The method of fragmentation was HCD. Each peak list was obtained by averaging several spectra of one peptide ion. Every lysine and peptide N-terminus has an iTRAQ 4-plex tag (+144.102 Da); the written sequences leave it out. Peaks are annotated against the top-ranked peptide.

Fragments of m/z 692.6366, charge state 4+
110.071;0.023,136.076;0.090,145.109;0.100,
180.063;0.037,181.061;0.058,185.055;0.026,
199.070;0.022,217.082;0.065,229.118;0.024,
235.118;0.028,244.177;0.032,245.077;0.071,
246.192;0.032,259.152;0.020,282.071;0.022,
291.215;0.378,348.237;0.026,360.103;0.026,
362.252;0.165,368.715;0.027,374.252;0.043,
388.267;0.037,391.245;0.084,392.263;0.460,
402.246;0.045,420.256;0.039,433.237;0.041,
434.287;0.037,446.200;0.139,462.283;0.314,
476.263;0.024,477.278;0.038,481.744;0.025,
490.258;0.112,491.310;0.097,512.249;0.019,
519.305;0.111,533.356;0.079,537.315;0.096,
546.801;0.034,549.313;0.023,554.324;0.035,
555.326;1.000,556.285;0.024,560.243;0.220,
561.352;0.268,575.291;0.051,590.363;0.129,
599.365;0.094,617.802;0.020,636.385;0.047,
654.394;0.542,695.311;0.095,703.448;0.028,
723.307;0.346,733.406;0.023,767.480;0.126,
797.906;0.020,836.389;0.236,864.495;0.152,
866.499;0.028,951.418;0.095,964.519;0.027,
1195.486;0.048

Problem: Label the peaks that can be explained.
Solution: y1+ +K at 291.22 | y2+ +A at 362.25 | y3+ +D at 477.28 | y4+ +L at 590.36 | y5+ +I at 703.45 | y11++ at 733.41 | b1+ +N at 259.15 | b4+ +ILN at 599.37 | b5++ +H at 368.72 | b6++ +E at 433.24 | b7++ +N at 490.26 | b8++ +I at 546.80 | b15++ at 964.52 | b7-NH3++ at 481.74 | imm(H) at 110.07 | intact tag at 145.11

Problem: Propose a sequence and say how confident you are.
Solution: NILNHENIPLHINFNHILDAK (confident)

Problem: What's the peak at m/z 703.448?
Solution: The ion observed at m/z 703.448 is y5+. It represents the last 5 residues (ILDAK), charge 1+.

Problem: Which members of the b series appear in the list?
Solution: b1, b4, b5, b6, b7, b8 and b15.